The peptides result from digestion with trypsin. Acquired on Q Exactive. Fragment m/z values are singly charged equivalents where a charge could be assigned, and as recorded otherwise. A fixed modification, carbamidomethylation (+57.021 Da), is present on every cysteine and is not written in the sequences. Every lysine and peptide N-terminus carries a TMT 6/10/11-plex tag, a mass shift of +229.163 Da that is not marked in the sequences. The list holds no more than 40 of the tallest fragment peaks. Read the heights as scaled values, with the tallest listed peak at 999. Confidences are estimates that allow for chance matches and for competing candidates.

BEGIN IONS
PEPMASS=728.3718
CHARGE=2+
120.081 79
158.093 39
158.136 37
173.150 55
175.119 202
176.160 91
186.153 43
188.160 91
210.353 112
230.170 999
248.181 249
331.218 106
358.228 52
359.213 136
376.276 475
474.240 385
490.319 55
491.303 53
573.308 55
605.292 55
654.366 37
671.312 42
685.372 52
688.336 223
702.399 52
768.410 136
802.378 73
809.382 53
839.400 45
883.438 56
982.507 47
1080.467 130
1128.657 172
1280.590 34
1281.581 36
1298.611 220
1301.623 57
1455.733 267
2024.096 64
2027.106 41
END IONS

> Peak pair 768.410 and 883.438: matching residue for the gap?
The gap amounts to 115.028; the matching residue is aspartate (D) at residue mass 115.027.

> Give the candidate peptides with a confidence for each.
EDVDNYDK - 99%

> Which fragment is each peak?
{"y1+": 376.28, "y2+": 491.30, "y3+": 654.37, "y4+": 768.41, "y5+": 883.44, "y6+": 982.51, "b1+": 359.21, "b2+": 474.24, "b3+": 573.31, "b4+": 688.34, "b5+": 802.38, "b7+": 1080.47, "a1+": 331.22, "prec+": 1455.73, "tag ion": 230.17}

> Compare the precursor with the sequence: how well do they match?
The calculated m/z is 728.3720, so the error is -0.3 ppm.